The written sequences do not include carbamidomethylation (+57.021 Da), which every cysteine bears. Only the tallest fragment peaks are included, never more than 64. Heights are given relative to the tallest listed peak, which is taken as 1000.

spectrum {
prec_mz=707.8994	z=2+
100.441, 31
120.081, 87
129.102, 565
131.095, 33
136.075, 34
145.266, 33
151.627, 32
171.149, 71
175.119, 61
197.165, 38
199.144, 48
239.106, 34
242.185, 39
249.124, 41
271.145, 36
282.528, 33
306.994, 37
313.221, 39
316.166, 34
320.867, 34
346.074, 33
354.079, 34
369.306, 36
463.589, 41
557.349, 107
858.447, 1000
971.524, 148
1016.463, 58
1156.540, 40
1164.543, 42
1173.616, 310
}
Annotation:
175.119 y1 +R
858.447 y7
971.524 y8 +I
1173.616 y10 +AM
242.185 b2 +KL
313.221 b3 +A
557.349 b5 +MI
171.149 int. VV-CO
199.144 int. VV
316.166 int. LAM
ID: KLAMIPVECVVR
Conf.: 0.90
Modifications: only the fixed ones
Molecular formula: C62H111N17O16S2
Theoretical neutral mass: 1413.7836 Da
Error: +0.4 ppm
Matched intensity: 58%
Cleavages seen: 5 of 11
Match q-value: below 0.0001
From protein: Phosphoribosylaminoimidazole-succinocarboxamide synthase (purC, A0A060HH76)
Precursor neutral mass: 1413.784 Da
Residues whose order the peaks leave open: K1-L2, P6-V11

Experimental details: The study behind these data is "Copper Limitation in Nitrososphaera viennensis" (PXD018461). The biological material was derived from Nitrososphaera viennensis EN76. Conditions of this sample: strain: EN76; material: cells; treatment: copper limitation (TETA chelator); time: 13 days; extract: TRIzol protein extract. Proteolytic enzyme: trypsin. Recorded on Q Exactive Plus. Charge deconvolution was applied to those fragments whose charge was readable.